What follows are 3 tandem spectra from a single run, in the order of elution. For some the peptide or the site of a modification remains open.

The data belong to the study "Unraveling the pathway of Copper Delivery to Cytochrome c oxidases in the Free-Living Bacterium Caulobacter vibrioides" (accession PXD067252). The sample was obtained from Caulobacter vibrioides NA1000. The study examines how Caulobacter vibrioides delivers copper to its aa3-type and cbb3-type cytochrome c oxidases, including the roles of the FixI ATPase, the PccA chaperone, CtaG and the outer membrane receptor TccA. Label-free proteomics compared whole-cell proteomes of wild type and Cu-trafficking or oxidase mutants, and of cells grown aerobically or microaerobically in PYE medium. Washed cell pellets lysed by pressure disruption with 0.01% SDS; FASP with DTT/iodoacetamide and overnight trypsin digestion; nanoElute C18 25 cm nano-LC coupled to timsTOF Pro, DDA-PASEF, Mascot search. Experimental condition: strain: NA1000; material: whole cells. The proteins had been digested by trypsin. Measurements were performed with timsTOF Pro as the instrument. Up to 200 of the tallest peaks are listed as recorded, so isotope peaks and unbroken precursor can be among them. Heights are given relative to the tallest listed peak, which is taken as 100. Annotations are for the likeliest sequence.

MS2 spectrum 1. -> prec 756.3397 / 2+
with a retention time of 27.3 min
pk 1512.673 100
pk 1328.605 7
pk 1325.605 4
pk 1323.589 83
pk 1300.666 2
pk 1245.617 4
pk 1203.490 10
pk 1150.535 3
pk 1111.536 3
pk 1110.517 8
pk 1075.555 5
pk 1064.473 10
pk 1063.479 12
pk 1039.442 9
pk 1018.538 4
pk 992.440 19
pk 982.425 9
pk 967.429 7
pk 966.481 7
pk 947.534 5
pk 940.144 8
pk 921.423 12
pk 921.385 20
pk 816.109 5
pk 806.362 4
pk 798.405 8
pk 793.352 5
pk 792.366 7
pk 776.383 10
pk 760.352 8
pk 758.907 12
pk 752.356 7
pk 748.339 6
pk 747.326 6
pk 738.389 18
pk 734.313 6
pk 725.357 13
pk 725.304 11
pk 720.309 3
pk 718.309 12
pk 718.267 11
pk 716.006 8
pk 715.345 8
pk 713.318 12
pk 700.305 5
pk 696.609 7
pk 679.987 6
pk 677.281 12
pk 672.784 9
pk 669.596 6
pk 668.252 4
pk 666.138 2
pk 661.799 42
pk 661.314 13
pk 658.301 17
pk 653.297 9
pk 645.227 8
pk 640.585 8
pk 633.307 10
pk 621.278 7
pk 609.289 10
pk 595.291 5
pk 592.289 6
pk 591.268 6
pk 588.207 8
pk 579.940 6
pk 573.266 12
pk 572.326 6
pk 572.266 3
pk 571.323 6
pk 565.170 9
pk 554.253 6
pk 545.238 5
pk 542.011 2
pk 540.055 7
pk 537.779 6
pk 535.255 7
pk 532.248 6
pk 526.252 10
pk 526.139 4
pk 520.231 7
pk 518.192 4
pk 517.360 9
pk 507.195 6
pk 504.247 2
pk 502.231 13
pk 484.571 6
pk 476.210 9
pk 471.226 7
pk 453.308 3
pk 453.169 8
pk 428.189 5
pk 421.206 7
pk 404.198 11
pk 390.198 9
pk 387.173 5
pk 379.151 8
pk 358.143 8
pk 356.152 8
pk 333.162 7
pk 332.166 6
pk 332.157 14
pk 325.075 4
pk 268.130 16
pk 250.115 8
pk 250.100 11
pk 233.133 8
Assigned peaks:
mz,ion
390.198,y4
661.314,y7 +AAE
792.366,y8 +M
921.385,y9 +Q(+0.98)
992.440,y10 +A
1063.479,y11 +A
532.248,y11 2+
1323.589,y13 +PY
520.231,b5
591.268,b6 +A
720.309,b7 +Q(+0.98)
572.266,y6-H2O
653.297,y13-H2O 2+
268.130,b3-H2O
502.231,b5-H2O
573.266,b6-H2O
747.326,precursor-H2O 2+
332.157,internal-PYA
Hits: {"STPYAAQ(+0.98)MAAEDAGK": "confident"}
Bond coverage: 7 of 14
Precursor neutral mass: 1510.665 Da
Residues whose order the peaks leave open: S1-T2, P3-Y4, A9-E11, D12-K15

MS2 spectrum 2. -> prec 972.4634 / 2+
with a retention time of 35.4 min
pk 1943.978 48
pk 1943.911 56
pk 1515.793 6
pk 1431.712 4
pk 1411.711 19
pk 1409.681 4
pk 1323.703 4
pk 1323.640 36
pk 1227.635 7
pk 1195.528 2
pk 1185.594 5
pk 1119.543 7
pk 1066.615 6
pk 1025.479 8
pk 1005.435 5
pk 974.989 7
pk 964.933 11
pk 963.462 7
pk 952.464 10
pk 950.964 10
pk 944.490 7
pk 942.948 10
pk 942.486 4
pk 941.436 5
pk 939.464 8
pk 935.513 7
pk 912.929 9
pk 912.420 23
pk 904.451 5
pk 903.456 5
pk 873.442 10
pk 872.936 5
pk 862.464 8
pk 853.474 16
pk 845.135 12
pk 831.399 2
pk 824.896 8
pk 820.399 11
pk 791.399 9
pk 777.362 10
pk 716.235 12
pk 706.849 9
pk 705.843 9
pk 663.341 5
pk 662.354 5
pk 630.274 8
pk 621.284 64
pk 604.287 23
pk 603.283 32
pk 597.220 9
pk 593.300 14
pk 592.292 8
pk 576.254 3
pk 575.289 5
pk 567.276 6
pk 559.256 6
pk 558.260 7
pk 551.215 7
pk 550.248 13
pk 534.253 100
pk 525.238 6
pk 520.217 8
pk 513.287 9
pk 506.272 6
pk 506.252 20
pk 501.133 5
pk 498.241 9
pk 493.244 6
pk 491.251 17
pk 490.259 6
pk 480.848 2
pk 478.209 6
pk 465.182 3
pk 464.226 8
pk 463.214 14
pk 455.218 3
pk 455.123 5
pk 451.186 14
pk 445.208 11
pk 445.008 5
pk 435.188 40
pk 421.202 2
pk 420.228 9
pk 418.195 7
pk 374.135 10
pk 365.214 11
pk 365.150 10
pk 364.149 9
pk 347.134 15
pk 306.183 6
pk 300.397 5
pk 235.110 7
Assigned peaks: none made
Hits: not identified
Precursor neutral mass: 1942.912 Da

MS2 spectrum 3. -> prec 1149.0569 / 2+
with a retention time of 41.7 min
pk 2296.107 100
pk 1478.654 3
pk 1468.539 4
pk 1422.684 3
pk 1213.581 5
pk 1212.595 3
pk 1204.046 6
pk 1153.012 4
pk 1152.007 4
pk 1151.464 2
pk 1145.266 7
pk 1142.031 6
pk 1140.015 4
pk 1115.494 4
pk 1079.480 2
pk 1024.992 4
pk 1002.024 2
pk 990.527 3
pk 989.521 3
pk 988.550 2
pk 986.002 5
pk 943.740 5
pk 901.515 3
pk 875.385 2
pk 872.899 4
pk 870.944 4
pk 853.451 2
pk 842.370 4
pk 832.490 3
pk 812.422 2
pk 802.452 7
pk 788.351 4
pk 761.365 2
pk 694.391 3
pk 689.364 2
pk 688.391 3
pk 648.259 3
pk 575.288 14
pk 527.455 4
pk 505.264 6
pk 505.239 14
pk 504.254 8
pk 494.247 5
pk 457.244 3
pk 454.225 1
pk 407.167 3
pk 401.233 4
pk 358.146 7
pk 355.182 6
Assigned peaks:
mz,ion
505.239,y5
689.364,y7 +LA
802.452,y8 +L
901.515,y9 +V
988.550,y10 +S
1079.480,b10
875.385,b9-H2O
1478.654,b14-NH3
Hits: {"IGYASADQSWTESVLLAGQ(+0.98)SGR": "tentative"}
Precursor neutral mass: 2296.099 Da